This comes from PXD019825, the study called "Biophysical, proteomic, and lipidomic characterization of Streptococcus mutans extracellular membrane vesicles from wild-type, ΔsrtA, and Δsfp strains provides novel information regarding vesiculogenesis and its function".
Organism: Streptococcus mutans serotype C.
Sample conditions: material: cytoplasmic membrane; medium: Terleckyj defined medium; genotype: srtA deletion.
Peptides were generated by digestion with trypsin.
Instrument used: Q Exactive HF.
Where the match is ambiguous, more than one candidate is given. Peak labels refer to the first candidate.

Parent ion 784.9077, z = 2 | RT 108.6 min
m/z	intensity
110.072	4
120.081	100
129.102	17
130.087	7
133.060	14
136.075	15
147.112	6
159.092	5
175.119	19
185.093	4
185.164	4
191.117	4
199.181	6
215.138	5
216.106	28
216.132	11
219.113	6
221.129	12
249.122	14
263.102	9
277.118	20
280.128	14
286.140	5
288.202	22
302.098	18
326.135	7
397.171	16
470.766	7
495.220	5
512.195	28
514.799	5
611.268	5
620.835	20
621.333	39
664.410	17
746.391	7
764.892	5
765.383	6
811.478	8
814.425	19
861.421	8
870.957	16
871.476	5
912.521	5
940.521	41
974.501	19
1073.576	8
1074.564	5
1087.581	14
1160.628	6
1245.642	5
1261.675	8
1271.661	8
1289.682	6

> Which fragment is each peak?
133.06	y1+
280.13	y2+
664.41	b6+
811.48	b7+
940.52	b8+
470.77	b8++
1087.58	b9+
1289.68	b11+
263.10	y2-NH3+
1271.66	b11-H2O+
912.52	a8+
120.08	imm(F)

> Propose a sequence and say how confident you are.
RPLSPLFEFTTFN, 99%

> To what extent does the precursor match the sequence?
The computed m/z is 784.9090; the error is therefore -1.7 ppm.

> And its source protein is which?
Ribose-phosphate pyrophosphokinase 1 (prs1, Q8DWM2), residues 310 to 322.

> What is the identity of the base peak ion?
m/z 120.081 is identified as imm(F), representing the immonium ion of phenylalanine.